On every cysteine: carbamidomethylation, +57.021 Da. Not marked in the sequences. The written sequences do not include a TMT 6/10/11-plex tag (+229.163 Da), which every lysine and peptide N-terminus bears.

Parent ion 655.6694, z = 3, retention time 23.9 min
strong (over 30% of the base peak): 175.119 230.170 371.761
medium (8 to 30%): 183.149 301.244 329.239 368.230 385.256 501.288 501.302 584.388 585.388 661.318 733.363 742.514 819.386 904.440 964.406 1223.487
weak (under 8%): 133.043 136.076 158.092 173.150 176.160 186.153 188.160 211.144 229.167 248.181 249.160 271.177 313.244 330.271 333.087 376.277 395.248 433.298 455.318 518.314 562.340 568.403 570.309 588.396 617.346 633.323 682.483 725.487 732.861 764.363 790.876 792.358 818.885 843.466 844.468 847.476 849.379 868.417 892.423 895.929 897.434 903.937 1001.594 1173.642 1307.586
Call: VGDCMGDSGDKPLR, very strong, 99%
Mods: only the fixed ones
Precursor mass error: +0.1 ppm
Explained intensity: 76%
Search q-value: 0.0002
Protein: Sodium-dependent phosphate transporter 1 (Slc20a1, Q9JJP0)
Protein's organism: Rattus norvegicus
Measured neutral mass: 1963.986 Da
Stretches of unproven order: G2-D3, S8-D10, P12-L13
Matched peaks: 133.04 [immonium C(cam)], 158.09 [y1-NH3+], 175.12 [y1+], 183.15 [int(PL-CO)], 211.14 [int(PL)], 230.17 [cleaved tag], 271.18 [y2-NH3+], 301.24 [a1+], 329.24 [b1+], 333.09 [int(GDC)], 368.23 [y3-NH3+], 371.76 [y4++], 385.26 [y3+], 455.32 [int(KP)], 501.29 [b3+], 501.30 [y7++], 568.40 [int(KPL)], 617.35 [int(SGDK)], 633.32 [a4+], 661.32 [b4+], 725.49 [y4-NH3+], 732.86 [y11++], 733.36 [y11++ 13C], 742.51 [y4+], 764.36 [a5+], 790.88 [b11++], 792.36 [b5+], 818.89 [y13++], 819.39 [y13++ 13C], 849.38 [b6+], 964.41 [b7+], 1001.59 [y7+], 1173.64 [y9+], 1223.49 [b10+]

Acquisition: Taxon: Rattus norvegicus. Sample details: material: whole brain. The peptides result from digestion with trypsin. Spectra from Orbitrap Fusion, fragmentation method HCD.